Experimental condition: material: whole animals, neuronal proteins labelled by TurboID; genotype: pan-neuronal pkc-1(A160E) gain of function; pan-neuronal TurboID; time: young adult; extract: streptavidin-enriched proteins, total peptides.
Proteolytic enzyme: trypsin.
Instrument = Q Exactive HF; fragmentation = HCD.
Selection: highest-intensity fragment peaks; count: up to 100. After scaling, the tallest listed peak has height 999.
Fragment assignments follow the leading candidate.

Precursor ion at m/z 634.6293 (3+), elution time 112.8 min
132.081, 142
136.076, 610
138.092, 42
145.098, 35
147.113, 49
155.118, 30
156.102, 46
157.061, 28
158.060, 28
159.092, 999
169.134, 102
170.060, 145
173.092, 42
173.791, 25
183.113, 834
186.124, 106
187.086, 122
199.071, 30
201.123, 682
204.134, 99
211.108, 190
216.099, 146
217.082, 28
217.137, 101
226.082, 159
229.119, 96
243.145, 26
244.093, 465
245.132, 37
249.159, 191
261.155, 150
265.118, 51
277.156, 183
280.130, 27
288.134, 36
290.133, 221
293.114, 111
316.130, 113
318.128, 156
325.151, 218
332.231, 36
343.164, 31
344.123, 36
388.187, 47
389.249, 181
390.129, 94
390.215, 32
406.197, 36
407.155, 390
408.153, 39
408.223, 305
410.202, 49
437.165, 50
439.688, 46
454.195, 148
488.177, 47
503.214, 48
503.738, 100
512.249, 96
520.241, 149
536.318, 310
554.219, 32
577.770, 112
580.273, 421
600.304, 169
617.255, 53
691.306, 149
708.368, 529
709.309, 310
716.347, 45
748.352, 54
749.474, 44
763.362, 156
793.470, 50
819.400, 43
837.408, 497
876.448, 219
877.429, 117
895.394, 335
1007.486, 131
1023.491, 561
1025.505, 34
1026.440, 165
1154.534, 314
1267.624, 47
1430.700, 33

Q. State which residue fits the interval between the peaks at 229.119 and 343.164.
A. Observed difference: 114.045. Matching residue: asparagine (N). Residue mass: 114.043.

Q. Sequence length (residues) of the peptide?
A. The peptide has 16 residues.

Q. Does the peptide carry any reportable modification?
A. No, there is none to report.

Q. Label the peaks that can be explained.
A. 147.113 -> y1 +K | 332.231 -> y3 +GK | 389.249 -> y4 +G | 536.318 -> y5 +F | 708.368 -> y7 +GD | 837.408 -> y8 +E | 1023.491 -> y9 +W | 512.249 -> y9 2+ | 1154.534 -> y10 +M | 577.770 -> y10 2+ | 1267.624 -> y11 +L | 229.119 -> b2 +EV | 343.164 -> b3 +N | 748.352 -> b6 +EYL | 819.400 -> y8-H2O | 410.202 -> y8-H2O 2+ | 503.738 -> y9-NH3 2+ | 211.108 -> b2-H2O | 325.151 -> b3-H2O | 454.195 -> b4-H2O | 617.255 -> b5-H2O | 201.123 -> a2 | 186.124 -> internal GK | 216.099 -> internal NE-CO | 217.137 -> internal LM-CO | 226.082 -> internal NE-H2O | 243.145 -> internal GGK | 244.093 -> internal NE | 245.132 -> internal LM | 249.159 -> internal YL-CO | 265.118 -> internal EY-CO | 277.156 -> internal YL | 288.134 -> internal WE-CO | 290.133 -> internal MW-CO | 293.114 -> internal EY | 316.130 -> internal WE | 318.128 -> internal MW | 388.187 -> internal EYL-H2O | 390.215 -> internal FGGK | 406.197 -> internal EYL | 407.155 -> internal NEY | 488.177 -> internal WEGD | 520.241 -> internal NEYL | 136.076 -> Y immonium | 159.092 -> W immonium

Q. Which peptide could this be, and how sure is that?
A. EVNEYLMWEGDFGGKK (probable, 95%)

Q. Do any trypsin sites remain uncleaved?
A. The missed-cleavage count is 1, with no cut after K15.

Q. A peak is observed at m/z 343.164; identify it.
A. m/z 343.164 represents b3, namely the first 3 residues (EVN), charge 1+.

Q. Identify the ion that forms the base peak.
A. m/z 159.092 corresponds to W immonium, i.e. the immonium ion of tryptophan.